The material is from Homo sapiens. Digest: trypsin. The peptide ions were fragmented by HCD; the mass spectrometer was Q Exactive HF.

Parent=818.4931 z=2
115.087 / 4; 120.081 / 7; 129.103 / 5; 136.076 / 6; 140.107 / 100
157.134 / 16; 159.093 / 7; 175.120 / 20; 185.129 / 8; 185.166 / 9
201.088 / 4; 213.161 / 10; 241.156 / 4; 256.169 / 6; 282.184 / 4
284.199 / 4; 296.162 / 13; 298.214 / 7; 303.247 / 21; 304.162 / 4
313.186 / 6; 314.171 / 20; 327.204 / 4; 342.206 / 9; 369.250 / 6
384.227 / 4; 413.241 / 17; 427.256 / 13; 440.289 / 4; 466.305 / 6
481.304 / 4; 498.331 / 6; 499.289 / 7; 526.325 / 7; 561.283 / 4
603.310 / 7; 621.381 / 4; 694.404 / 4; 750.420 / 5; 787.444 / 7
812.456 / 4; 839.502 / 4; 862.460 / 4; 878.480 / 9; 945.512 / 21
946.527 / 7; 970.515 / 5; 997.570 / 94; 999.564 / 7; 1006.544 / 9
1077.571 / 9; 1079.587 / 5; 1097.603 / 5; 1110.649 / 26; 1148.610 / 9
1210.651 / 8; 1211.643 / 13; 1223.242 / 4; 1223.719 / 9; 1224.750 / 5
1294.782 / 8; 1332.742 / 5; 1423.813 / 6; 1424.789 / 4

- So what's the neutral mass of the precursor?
  First m/z − 1.00728, then × 2: 1634.972 Da.

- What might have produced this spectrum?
  VLEALLPLK[Propionyl]GLEER
Probability correct: 0.90

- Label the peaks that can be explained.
  997.570 y_8
1110.649 y_9
175.120 y_1
314.171 internal LEA
413.241 b_4
427.256 internal LEAL
296.162 internal LEA-H2O
213.161 b_2
1223.719 y_10
185.166 a_2
342.206 b_3
1294.782 y_11
603.310 y_5
298.214 internal ALL
526.325 b_5
787.444 y_6
499.289 y_8^2
1423.813 y_12
498.331 a_5
304.162 y_2

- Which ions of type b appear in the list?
  b2, b3, b4 and b5.

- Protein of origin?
  Fatty acid synthase (FASN, P49327), residues 2383 to 2396.

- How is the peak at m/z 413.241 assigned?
  m/z 413.241 corresponds to b_4, i.e. the first 4 residues (VLEA), charge 1+.